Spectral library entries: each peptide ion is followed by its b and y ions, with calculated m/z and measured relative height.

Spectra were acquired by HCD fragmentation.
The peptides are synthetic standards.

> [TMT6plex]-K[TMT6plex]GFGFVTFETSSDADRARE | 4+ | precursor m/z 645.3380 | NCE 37
• 359.186:1000 <y6++>
• 598.366:830 <b7++>
• 498.308:790 <b5++>
• 266.154:690 <y4++>
• 547.842:610 <b6++>
• 736.421:340 <b9++>
• 148.060:330 <y1>
• 424.773:300 <b4++>
• 554.255:230 <y10++>
• 671.900:230 <b8++>
• 294.218:190 <b1++>
• 742.834:150 <y13++>
• 396.263:120 <b3++>
• 375.199:110 <y3>
• 587.428:110 <b1>
• 531.300:100 <y4>
• 322.728:90 <b2++>
• 618.776:80 <y11++>
• 304.162:70 <y2>
• 692.310:70 <y12++>
• 786.945:70 <b10++>
• 995.608:70 <b5>
• 792.368:60 <y14++>
• 416.699:50 <y7++>
• 503.731:50 <y9++>
• 931.490:50 <b13++>
• 460.215:40 <y8++>
• 323.667:30 <y5++>

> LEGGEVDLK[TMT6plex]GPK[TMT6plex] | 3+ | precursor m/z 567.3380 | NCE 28
• 729.440:1000 <y10++>
• 558.363:420 <y6++>
• 607.897:280 <y7++>
• 243.134:220 <b2>
• 530.350:220 <y3>
• 500.850:190 <y5++>
• 444.308:180 <y4++>
• 793.961:170 <y11++>
• 700.929:90 <y9++>
• 473.328:70 <y2>
• 672.419:70 <y8++>
• 376.276:50 <y1>
• 585.832:40 <b9++>
• 300.155:30 <b3>
• 486.219:30 <b5>
• 357.177:20 <b4>
• 585.288:20 <b6>
• 700.315:20 <b7>
• 614.343:10 <b10++>

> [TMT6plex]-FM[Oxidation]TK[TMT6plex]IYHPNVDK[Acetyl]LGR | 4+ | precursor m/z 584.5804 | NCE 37
• 630.357:1000 <y5>
• 470.764:600 <y8++>
• 843.468:560 <y7>
• 515.330:510 <y4>
• 729.425:490 <y6>
• 940.521:400 <y8>
• 629.867:380 <b6++>
• 548.335:340 <b5++>
• 698.397:240 <b7++>
• 569.322:230 <b10+++>
• 491.793:200 <b4++>
• 345.224:180 <y3>
• 175.119:160 <y1>
• 232.140:160 <y2>
• 377.239:70 <b1>
• 571.000:70 <y12+++>
• 536.299:40 <b9+++>
• 607.664:40 <b11+++>

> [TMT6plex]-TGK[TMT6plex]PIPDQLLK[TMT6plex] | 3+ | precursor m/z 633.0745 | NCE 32
• 584.361:1000 <b7++>
• 478.321:910 <b5++>
• 942.582:560 <y6>
• 730.502:410 <y4>
• 489.360:220 <y2>
• 648.390:220 <b8++>
• 376.276:210 <y1>
• 373.252:200 <b3++>
• 704.932:180 <b9++>
• 471.795:110 <y6++>
• 602.444:110 <y3>
• 955.634:110 <b5>
• 761.474:100 <b10++>
• 1152.719:100 <y8>
• 784.003:70 <y10++>
• 845.529:70 <y5>
• 745.497:60 <b3>
• 331.218:40 <b1>
• 421.779:40 <b4++>
• 1167.714:30 <b7>
• 388.239:20 <b2>
• 526.847:20 <b6++>
• 1055.666:20 <y7>

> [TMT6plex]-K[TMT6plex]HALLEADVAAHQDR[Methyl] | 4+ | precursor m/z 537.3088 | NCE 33
• 668.903:1000 <b8++>
• 446.271:210 <b8+++>
• 718.437:210 <b9++>
• 640.316:200 <y5>
• 569.279:180 <y4>
• 285.143:160 <y4++>
• 405.714:150 <y7++>
• 432.220:150 <y3>
• 753.956:150 <b10++>
• 711.353:140 <y6>
• 320.662:110 <y5++>
• 189.135:100 <y1>
• 575.871:100 <b6++>
• 356.180:90 <y6++>
• 454.808:90 <b4++>
• 511.350:90 <b5++>
• 789.474:80 <b11++>
• 398.266:70 <b3++>
• 611.390:50 <b7++>
• 362.747:40 <b2++>
• 653.367:40 <b14+++>
• 304.162:30 <y2>
• 384.250:30 <b6+++>
• 294.218:20 <b1++>
• 407.929:20 <b7+++>
• 615.025:20 <b13+++>
• 619.810:20 <y11++>
• 711.870:20 <y13++>
• 925.449:20 <y8>

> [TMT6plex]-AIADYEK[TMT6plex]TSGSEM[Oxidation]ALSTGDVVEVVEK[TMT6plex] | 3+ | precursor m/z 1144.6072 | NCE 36
• 376.276:1000 <y1>
• 600.355:990 <b4>
• 505.318:880 <y2>
• 604.387:830 <y3>
• 832.498:770 <y5>
• 931.566:740 <y6>
• 301.207:720 <b1>
• 1390.763:700 <y11>
• 855.951:670 <b12++>
• 703.455:650 <y4>
• 1202.683:610 <y9>
• 414.291:530 <b2>
• 964.987:470 <b14++>
• 1030.635:460 <y7>
• 1303.731:460 <y10>
• 1021.529:400 <b15++>
• 485.328:330 <b3>
• 791.430:330 <b11++>
• 929.469:330 <b13++>
• 1201.594:310 <b19++>
• 625.363:270 <b7++>
• 675.887:240 <b8++>
• 1503.847:220 <y12>
• 1065.045:210 <b16++>
• 892.461:190 <b6>
• 747.914:150 <b10++>
• 763.419:150 <b5>

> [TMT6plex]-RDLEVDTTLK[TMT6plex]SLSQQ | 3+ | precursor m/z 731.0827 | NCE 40
• 479.264:1000 <b6++>
• 147.076:460 <y1>
• 372.216:320 <b4++>
• 957.520:320 <b6>
• 251.153:290 <b2++>
• 815.482:240 <b10++>
• 743.425:170 <b4>
• 858.998:150 <b11++>
• 580.311:140 <b8++>
• 529.788:130 <b7++>
• 386.271:120 <b1>
• 501.298:80 <b2>
• 915.540:80 <b12++>
• 919.541:80 <y6>
• 421.750:70 <b5++>
• 567.340:60 <y8++>
• 1272.700:60 <b9>
• 307.695:50 <b3++>
• 636.854:50 <b9++>
• 842.493:50 <b5>
• 959.057:50 <b13++>
• 362.167:30 <y3>
• 614.382:30 <b3>